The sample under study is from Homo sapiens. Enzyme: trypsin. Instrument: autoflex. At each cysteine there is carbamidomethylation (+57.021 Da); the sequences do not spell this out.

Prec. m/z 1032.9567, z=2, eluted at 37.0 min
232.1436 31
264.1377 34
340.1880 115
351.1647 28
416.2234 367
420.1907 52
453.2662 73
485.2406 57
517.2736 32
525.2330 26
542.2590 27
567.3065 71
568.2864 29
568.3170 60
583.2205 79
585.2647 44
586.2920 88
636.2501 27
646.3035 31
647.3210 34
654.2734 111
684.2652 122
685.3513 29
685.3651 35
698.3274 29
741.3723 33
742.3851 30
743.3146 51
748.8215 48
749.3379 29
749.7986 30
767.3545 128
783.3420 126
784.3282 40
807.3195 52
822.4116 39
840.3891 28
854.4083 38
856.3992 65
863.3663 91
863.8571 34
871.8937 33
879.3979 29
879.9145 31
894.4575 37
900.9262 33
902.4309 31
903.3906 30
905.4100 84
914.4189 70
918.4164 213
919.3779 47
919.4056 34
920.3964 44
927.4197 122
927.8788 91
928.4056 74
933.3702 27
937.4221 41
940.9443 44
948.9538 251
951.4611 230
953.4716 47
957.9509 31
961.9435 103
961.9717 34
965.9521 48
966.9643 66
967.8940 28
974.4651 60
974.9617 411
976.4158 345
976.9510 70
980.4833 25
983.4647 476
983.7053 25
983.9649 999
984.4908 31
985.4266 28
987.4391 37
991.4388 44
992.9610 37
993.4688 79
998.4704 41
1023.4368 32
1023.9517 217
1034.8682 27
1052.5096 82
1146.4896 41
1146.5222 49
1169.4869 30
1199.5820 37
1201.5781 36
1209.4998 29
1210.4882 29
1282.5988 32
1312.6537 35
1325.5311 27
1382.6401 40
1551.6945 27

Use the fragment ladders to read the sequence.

With a charge of 2+, the precursor at m/z 1032.9567 amounts to 2063.899 Da as a neutral molecule.

Starting from water plus a proton (19.018), the y series reads from the C-terminus:
y2 232.1436: +213.1258 = a gap that may be G + R, or N + V (this step gives no order)
y4 416.2234: +184.0798 = a gap that may be P + S (this step gives no order)
y5 583.2205: +166.9971 = S(+79.97)
y6 684.2652: +101.0447 = T
y7 783.3420: +99.0768 = V
y8 920.3964: +137.0544 = H
y9 991.4388: +71.0424 = A
y11 1209.4998: +218.0610 = a gap that may be A + M(+15.99), or M + S (this step gives no order)
Last y -> MH+ (whole peptide): 855.41 = a gap of unknown composition

Stepping through the b ions from the N-terminus, beginning from a proton (1.007):
b? 340.1880: +339.1807 = a gap of unknown composition
b? 453.2662: +113.0782 = L/I
b? 567.3065: +114.0403 = N
b? 741.3723: +174.0658 = a mass that would fit S + S
b? 856.3992: +115.0269 = D
b? 987.4391: +131.0399 = M

Given the precursor mass, the b ion at 987.4391 and the y ion at 991.4388 break bonds that are 87.04 apart: S

Reading, N- to C-terminus: [339.1807 Da]LN[174.0658 Da]DMSAHVTS(ph)[184.0798 Da][213.1258 Da] (unresolved stretches are given as masses). Mass does not tell L from I, so L stands for either.

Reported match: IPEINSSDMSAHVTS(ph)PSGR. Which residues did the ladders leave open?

Gap 339.1807 -> IPE (339.179)
Gap 174.0658 -> SS (174.064)
Gap 184.0798 -> PS (184.085)
Gap 213.1258 -> GR (213.123)
Calculated mass 2063.898 Da; observed 2063.899 Da.

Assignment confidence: 0.99
Interpreted peaks: 232.1436 y2+; 340.1880 b3+; 416.2234 y4+; 453.2662 b4+; 485.2406 y5-H3PO4+; 567.3065 b5+; 583.2205 y5+; 586.2920 y6-H3PO4+; 684.2652 y6+; 685.3651 y7-H3PO4+; 741.3723 b7+; 749.7986 y14++; 783.3420 y7+; 822.4116 y8-H3PO4+; 856.3992 b8+; 863.3663 y16++; 919.3779 y17-NH3++; 920.3964 y8+; 927.4197 y18-H3PO4++; 927.8788 y17++; 967.8940 y18-NH3++; 976.4158 y18++; 980.4833 y10-H3PO4+; 983.9649 prec-H3PO4++; 987.4391 b9+; 991.4388 y9+; 1023.9517 prec-H2O++; 1209.4998 y11+; 1282.5988 b12+; 1551.6945 b15-H3PO4+